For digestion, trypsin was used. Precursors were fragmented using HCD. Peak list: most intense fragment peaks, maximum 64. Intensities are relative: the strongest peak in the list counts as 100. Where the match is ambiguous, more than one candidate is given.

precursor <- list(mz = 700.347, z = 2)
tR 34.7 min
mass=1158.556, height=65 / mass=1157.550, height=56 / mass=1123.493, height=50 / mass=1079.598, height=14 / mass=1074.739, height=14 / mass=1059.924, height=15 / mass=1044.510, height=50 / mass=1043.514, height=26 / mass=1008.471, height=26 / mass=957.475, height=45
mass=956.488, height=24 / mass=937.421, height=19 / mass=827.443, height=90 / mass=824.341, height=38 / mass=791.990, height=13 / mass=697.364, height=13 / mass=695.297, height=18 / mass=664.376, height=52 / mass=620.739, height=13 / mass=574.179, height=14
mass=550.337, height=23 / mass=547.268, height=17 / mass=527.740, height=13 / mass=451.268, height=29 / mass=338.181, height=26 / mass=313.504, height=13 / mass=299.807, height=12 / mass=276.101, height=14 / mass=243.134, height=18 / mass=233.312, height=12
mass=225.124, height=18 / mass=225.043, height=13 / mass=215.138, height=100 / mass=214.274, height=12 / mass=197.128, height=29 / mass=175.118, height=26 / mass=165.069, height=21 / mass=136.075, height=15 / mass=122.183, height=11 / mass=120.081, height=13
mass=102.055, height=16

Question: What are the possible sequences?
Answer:
1) ELNSEYNVIYR (prob. 99%)

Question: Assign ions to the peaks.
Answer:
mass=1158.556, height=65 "y9+ isotope" / mass=1157.550, height=56 "y9+" / mass=1123.493, height=50 "?" / mass=1079.598, height=14 "?" / mass=1074.739, height=14 "?" / mass=1059.924, height=15 "?" / mass=1044.510, height=50 "b9-H2O+" / mass=1043.514, height=26 "y8+" / mass=1008.471, height=26 "?" / mass=957.475, height=45 "?"
mass=956.488, height=24 "y7+" / mass=937.421, height=19 "?" / mass=827.443, height=90 "y6+" / mass=824.341, height=38 "?" / mass=791.990, height=13 "?" / mass=697.364, height=13 "?" / mass=695.297, height=18 "?" / mass=664.376, height=52 "y5+" / mass=620.739, height=13 "?" / mass=574.179, height=14 "?"
mass=550.337, height=23 "y4+" / mass=547.268, height=17 "?" / mass=527.740, height=13 "?" / mass=451.268, height=29 "y3+" / mass=338.181, height=26 "y2+" / mass=313.504, height=13 "?" / mass=299.807, height=12 "?" / mass=276.101, height=14 "?" / mass=243.134, height=18 "b2+" / mass=233.312, height=12 "?"
mass=225.124, height=18 "b2-H2O+" / mass=225.043, height=13 "?" / mass=215.138, height=100 "a2+" / mass=214.274, height=12 "?" / mass=197.128, height=29 "?" / mass=175.118, height=26 "y1+" / mass=165.069, height=21 "?" / mass=136.075, height=15 "Y immonium" / mass=122.183, height=11 "?" / mass=120.081, height=13 "?"
mass=102.055, height=16 "a1+"
Looks chimeric with: M(ox)QDALEEEFDR, charge 2, m/z 699.80; its peaks: b2+ 276.10, y5+ 695.30, y6+ 824.34, y7+ 937.42, y9+ 1123.49